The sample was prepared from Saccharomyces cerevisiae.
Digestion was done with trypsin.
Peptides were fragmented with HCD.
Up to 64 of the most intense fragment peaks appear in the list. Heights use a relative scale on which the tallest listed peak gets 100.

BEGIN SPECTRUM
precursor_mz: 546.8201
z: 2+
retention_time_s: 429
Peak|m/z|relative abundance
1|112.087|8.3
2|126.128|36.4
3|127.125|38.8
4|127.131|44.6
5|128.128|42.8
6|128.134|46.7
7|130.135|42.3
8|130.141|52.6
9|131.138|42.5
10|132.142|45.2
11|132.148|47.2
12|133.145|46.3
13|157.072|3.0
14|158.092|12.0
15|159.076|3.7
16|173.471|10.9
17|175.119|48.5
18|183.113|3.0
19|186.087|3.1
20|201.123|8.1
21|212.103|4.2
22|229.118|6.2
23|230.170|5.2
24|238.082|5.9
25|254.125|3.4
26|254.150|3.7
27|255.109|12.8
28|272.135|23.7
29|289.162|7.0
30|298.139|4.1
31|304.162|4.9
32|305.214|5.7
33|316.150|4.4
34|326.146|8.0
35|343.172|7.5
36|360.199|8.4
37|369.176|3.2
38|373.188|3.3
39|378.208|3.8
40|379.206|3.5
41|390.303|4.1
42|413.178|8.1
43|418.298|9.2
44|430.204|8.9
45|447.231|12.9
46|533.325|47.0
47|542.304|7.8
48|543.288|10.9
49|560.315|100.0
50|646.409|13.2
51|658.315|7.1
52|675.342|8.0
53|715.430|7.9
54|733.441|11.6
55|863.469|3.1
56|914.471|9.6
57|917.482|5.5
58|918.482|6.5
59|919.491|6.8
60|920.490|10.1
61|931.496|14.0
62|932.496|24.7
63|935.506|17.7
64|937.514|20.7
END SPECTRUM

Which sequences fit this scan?
1. [iTRAQ8plex]-LDISANR: 99%

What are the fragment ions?
y5 (560.315); y1 (175.119); b2 (533.325); y2-NH3 (272.135); b3 (646.409); y4 (447.231); y1-NH3 (158.092); b4 (733.441); y5-NH3 (543.288); b1 (418.298); y4-NH3 (430.204); y3 (360.199); Imm-R-NH3 (112.087); y6 (675.342); b4-H2O (715.430); y5-H2O (542.304); y3-NH3 (343.172); y6-NH3 (658.315); y2 (289.162); intact tag (305.214); internal-DIS (316.150); internal-DIS-H2O (298.139); a1 (390.303)

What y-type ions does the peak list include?
y1, y2, y3, y4, y5 and y6.